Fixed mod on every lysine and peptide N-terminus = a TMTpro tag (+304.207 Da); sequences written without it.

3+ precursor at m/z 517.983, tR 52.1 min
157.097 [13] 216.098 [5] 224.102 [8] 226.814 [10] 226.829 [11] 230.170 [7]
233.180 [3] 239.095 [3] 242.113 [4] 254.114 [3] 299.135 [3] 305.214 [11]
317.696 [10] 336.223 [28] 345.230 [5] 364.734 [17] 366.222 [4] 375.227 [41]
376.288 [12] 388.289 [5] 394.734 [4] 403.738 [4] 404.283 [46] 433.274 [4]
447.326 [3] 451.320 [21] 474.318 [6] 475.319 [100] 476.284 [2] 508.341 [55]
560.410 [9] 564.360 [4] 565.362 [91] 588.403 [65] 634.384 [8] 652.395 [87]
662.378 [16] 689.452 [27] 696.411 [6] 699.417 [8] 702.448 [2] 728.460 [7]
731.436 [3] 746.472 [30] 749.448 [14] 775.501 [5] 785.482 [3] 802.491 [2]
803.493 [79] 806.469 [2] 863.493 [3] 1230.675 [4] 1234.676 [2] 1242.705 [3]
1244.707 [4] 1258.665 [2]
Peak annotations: 451.320 = y1, 508.341 = y2, 565.362 = y3, 652.395 = y4, 749.448 = y5, 375.227 = y5++, 806.469 = y6, 403.738 = y6++, 863.493 = y7, 404.283 = b1, 475.319 = b2, 588.403 = b3, 689.452 = b4, 746.472 = b5, 803.493 = b6, 634.384 = y4-H2O, 317.696 = y4-H2O++, 731.436 = y5-H2O, 366.222 = y5-H2O++, 394.734 = y6-H2O++, 728.460 = b5-H2O, 785.482 = b6-H2O, 376.288 = a1, 447.326 = a2, 560.410 = a3, 775.501 = a6, 216.098 = internal TGG, 224.102 = internal GPS-H2O, 242.113 = internal GPS, 299.135 = internal GGPS, 305.214 = tag ion
Potential peptides: {"VAITGGPSGGK": "high"}
Modified residues: only the fixed ones
Elemental formula: C56[13C]14H120N14[15N]4O20
Theoretical neutral mass: 1550.9277 Da
Explained intensity: 82%
Backbone bonds with an ion: 10 of 10
Protein match: NadR/Ttd14 AAA domain-containing protein (Bd2390, Q6MKJ8)
Protein's organism: Bdellovibrio bacteriovorus
Observed mass: 1550.927 Da
Order not shown by the fragments: none

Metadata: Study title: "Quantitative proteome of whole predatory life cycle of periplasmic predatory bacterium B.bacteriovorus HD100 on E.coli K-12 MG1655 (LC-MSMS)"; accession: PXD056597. The sample under study is from Bdellovibrio bacteriovorus HD100. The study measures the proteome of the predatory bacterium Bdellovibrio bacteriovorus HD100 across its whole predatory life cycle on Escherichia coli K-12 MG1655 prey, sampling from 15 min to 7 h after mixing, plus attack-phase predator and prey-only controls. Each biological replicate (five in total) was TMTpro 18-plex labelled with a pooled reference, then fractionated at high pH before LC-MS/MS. Recorded for this sample: strain: HD100 and K-12 MG1655; material: cell pellet; genotype: wild type; medium: Ca/HEPES buffer. Peptides were produced with trypsin as the protease. The mass spectrometer was Orbitrap Fusion Lumos.